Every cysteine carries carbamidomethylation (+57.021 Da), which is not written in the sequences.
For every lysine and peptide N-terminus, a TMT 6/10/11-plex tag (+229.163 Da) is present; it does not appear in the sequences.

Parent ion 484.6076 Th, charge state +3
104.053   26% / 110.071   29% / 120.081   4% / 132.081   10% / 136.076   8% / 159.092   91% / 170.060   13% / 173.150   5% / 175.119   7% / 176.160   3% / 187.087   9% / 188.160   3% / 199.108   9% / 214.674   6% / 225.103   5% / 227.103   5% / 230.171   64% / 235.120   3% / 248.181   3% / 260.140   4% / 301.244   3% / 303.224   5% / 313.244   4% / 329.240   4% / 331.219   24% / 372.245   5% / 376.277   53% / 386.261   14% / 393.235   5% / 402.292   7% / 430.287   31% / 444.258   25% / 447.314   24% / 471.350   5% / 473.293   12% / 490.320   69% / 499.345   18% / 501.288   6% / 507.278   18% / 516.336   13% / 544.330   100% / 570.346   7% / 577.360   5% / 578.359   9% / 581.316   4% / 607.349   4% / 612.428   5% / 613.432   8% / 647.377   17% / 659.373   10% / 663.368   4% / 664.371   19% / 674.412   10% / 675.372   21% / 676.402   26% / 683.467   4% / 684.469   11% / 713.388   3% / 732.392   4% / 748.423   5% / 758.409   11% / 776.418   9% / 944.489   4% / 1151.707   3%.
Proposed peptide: TVNMTWNK 99%
Mods: only the fixed ones | Elemental formula: C59[13C]8H108N14[15N]2O17S | Calculated monoisotopic mass: 1450.8008 Da | Explained intensity: 63% | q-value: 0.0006 | Species: Homo sapiens | Stretches of unproven order: none
Interpreted peaks: 544.330 [b3] | 159.092 [imm. W] | 490.320 [y2] | 230.171 [intact tag] | 376.277 [y1] | 430.287 [b2] | 676.402 [y3] | 104.053 [imm. M] | 331.219 [b1] | 675.372 [b4] | 647.377 [a4] | 516.336 [a3] | 473.293 [y2-NH3] | 758.409 [b5-H2O] | 659.373 [y3-NH3] | 776.418 [b5] | 402.292 [a2] | 748.423 [a5] | 303.224 [a1] | 944.489 [b6-H2O]

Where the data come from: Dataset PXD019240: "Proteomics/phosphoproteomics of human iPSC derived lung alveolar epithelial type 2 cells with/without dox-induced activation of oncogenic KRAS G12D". The material is from Homo sapiens. Sample details: strain: iPSC line with NKX2-1 GFP and SFTPC tdTomato reporters; material: iPSC-derived alveolar epithelial type 2 cells; genotype: doxycycline-inducible KRAS G12D in AAVS1; extract: whole proteome; tmt mix: doxycycline vs vehicle. Digestion of the proteins employed trypsin. Note that the instrument was Q Exactive HF-X. Where isotope peaks gave a fragment's charge, it was converted to its singly charged m/z.